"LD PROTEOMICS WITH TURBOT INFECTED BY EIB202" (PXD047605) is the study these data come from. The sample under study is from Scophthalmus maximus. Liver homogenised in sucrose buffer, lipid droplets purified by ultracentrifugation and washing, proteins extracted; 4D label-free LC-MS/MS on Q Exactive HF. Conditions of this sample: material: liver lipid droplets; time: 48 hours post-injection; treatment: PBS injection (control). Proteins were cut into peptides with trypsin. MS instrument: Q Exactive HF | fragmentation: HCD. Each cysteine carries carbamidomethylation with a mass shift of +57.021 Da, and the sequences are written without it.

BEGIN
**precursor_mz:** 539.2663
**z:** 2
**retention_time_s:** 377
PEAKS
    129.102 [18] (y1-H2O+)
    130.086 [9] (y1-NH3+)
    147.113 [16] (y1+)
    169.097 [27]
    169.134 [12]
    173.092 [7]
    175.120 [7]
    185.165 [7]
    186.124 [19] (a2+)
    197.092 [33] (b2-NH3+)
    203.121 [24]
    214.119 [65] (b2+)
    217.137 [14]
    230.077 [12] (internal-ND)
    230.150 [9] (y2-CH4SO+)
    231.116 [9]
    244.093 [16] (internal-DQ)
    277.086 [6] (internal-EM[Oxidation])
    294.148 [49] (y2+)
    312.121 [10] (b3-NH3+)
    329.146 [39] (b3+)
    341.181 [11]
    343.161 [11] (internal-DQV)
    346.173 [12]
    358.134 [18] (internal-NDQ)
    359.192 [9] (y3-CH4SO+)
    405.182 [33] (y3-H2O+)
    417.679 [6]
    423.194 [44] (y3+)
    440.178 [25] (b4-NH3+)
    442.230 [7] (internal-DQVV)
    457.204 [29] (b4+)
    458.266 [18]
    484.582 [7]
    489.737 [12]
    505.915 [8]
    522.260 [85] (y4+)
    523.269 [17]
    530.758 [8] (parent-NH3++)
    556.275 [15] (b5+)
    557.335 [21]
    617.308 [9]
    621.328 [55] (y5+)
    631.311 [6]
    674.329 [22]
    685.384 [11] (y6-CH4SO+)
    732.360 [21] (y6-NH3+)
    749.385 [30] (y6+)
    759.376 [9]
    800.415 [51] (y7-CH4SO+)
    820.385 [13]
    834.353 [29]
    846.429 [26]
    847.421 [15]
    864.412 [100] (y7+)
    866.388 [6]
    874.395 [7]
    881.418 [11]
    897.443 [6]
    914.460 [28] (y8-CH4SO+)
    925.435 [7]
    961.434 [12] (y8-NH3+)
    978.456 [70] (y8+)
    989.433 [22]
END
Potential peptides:
* VNDQVVEM[Oxidation]K	high, 99%
Elemental formula: C44H76N12O17S; Theoretical neutral mass: 1076.5172 Da; Precursor error: +0.8 ppm